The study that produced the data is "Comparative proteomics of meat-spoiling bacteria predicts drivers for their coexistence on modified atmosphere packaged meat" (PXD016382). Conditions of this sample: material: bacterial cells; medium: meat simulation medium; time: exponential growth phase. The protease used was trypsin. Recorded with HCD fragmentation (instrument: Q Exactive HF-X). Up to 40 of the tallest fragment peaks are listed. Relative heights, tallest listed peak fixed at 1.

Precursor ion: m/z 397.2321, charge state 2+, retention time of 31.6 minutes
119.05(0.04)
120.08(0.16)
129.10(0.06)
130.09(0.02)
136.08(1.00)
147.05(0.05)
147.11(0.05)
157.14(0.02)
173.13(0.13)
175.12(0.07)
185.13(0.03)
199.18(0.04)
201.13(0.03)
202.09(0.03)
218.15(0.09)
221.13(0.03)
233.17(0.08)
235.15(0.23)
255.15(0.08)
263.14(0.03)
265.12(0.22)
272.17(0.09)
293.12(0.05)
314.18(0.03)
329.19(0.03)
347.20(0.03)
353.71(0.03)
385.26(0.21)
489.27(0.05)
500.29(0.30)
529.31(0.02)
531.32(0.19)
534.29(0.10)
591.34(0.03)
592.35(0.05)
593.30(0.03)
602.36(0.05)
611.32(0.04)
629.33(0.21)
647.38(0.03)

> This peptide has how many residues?
7 residues long.

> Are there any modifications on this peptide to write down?
Negative.

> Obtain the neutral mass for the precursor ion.
792.450 Da, from (m/z − 1.00728) × 2.

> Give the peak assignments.
| m/z | ion |
|---|---|
| 129.10 | y1-H2O |
| 130.09 | y1-NH3 |
| 136.08 | imm(Y) |
| 147.11 | y1 |
| 157.14 | int(AI-CO) |
| 185.13 | int(AI) |
| 201.13 | y2-NH3 |
| 218.15 | y2 |
| 235.15 | a2 |
| 263.14 | b2 |
| 314.18 | int(AIE) |
| 329.19 | y3-H2O |
| 347.20 | y3 |
| 531.32 | y5 |
| 629.33 | b6-H2O |

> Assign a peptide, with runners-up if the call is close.
YVAIEAK
Chance of being right: 0.95
Next best: none found

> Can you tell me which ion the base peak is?
The peak at m/z 136.08 comes from imm(Y), that is, the immonium ion of tyrosine.